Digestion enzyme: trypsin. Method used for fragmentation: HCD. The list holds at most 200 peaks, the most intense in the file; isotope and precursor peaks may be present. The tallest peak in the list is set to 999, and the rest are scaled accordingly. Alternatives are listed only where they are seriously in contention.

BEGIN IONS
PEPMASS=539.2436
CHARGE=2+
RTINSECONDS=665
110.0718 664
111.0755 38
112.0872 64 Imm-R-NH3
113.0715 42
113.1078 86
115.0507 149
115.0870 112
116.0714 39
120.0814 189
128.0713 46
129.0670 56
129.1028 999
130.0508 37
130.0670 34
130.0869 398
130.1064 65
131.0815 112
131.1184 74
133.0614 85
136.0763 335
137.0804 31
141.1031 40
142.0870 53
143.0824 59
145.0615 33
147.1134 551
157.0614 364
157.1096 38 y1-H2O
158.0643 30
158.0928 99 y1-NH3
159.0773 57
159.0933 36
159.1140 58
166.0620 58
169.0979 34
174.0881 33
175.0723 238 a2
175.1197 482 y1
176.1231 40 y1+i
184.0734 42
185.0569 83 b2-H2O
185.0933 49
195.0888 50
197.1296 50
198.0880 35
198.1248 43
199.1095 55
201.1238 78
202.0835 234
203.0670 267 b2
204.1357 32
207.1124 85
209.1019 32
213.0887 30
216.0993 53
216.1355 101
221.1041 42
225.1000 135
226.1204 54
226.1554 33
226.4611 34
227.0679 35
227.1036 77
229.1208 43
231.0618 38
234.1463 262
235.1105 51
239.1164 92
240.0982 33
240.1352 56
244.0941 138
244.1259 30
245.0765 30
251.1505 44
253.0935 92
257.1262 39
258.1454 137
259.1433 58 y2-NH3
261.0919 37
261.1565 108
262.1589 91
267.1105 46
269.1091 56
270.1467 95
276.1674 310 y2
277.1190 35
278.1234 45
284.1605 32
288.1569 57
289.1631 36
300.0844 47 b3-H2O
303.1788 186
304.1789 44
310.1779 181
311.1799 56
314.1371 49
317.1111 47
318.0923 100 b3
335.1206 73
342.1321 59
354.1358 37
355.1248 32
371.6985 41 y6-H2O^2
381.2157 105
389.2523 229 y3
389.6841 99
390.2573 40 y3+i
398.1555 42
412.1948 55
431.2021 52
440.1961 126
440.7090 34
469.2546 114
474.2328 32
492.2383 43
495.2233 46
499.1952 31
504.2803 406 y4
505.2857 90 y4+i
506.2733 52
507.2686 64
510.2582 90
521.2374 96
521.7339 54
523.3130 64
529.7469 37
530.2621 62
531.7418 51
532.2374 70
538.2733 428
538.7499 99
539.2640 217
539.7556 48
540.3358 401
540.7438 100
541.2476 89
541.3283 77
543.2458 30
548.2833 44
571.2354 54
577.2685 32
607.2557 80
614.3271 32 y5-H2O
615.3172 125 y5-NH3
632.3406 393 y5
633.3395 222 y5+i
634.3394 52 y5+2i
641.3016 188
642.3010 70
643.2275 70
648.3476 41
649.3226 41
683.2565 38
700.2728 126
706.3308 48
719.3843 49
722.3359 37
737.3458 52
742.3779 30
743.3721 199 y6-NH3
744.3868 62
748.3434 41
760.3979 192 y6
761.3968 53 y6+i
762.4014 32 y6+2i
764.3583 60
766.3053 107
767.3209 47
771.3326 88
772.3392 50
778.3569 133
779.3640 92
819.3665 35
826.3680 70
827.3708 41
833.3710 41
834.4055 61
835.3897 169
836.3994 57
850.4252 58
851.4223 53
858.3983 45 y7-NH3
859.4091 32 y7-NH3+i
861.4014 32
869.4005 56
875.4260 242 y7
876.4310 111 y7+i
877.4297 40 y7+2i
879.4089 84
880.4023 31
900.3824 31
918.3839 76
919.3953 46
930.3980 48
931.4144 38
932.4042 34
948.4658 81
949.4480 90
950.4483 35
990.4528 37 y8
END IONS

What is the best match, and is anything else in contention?
SDDQQDITR [0.99]

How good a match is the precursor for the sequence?
Calculated m/z: 539.2440; error: -0.7 ppm.

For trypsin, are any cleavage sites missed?
Count: 0.

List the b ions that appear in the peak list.
b2 and b3.